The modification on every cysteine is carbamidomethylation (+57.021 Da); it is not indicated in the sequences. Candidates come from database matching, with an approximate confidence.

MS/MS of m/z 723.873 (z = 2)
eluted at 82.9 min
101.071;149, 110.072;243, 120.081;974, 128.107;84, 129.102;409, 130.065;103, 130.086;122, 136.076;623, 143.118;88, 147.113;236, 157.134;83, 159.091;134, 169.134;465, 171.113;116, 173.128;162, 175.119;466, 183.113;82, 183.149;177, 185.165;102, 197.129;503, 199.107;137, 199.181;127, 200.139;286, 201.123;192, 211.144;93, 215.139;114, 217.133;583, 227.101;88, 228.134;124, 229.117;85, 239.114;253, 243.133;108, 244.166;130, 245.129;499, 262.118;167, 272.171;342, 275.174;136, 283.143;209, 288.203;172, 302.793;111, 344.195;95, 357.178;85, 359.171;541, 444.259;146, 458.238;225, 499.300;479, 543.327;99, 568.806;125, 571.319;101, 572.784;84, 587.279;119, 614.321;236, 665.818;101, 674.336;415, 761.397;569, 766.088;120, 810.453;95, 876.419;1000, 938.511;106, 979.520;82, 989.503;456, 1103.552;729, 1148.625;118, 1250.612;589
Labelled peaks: 175.119 [y1 +R] | 272.171 [y2 +P] | 499.300 [y4 +NL] | 614.321 [y5 +D] | 761.397 [y6 +F] | 876.419 [y7 +D] | 989.503 [y8 +I] | 1103.552 [y9 +N] | 1250.612 [y10 +F] | 674.336 [y11^2 +P] | 197.129 [b2 +VP] | 344.195 [b3 +F] | 458.238 [b4 +N] | 571.319 [b5 +I] | 665.818 [y11-NH3^2] | 169.134 [a2] | 543.327 [a5] | 183.149 [internal LP-CO] | 200.139 [internal NI-CO] | 201.123 [internal ID-CO] | 211.144 [internal LP] | 217.133 [internal PF-CO] | 228.134 [internal NI] | 229.117 [internal ID] | 245.129 [internal PF] | 262.118 [internal FN] | 359.171 [internal PFN] | 587.279 [internal PFNID] | 120.081 [imm F]
Best hit: VPFNIDFDNLPR
Probability correct: 99%
Other possibilities: -
Modified residues: none
Protein: E3 ubiquitin-protein ligase RNF213 (Rnf213, E9Q555)
Taxon: Mus musculus
Order not shown by the fragments: N9-L10

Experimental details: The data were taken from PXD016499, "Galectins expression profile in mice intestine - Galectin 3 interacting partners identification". organism=Mus musculus. The sample: strain: C57BL/6; material: jejunum enterocytes. Proteins were cut into peptides with trypsin. Fragmentation used: HCD.